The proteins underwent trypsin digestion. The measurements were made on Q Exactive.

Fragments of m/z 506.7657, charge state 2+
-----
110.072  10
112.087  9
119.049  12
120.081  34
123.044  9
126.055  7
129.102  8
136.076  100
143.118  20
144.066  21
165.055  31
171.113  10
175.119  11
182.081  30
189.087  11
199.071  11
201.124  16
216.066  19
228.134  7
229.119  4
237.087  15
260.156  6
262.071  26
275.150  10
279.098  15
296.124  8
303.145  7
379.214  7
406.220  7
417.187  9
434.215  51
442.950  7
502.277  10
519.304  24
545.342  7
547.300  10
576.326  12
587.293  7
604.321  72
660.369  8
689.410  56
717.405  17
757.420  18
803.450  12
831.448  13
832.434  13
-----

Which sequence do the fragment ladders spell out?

Precursor m/z 506.7657, charge 2+, neutral mass 1011.517 Da.

b-ion ladder, read starting at the N-terminus, from a single proton (1.007):
b? 434.215: +433.208 = an unresolved gap
b? 547.300: +113.085 = L/I
b? 604.321: +57.021 = G
b? 717.405: +113.084 = L/I
b? 831.448: +114.043 = N
From the last b ion up to MH+ less water: 163.07 = Y

From these steps alone: [gap 433.208]LGLNY. I and L are not distinguished.

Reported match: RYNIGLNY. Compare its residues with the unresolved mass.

RYN accounts for the 433.208 gap (calc. 433.207).
Whole peptide: calculated 1011.514 Da, measured 1011.517.

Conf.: firm
Peak annotations: 112.09: immonium R-NH3, 136.08: immonium Y, 143.12: int(IG-CO), 171.11: int(IG), 182.08: y1+, 228.13: int(NI), 279.10: y2-NH3+, 296.12: y2+, 303.15: b2-NH3+, 406.22: a3+, 417.19: b3-NH3+, 434.22: b3+, 519.30: a4+, 547.30: b4+, 576.33: a5+, 587.29: b5-NH3+, 604.32: b5+, 689.41: a6+, 717.41: b6+, 803.45: a7+, 831.45: b7+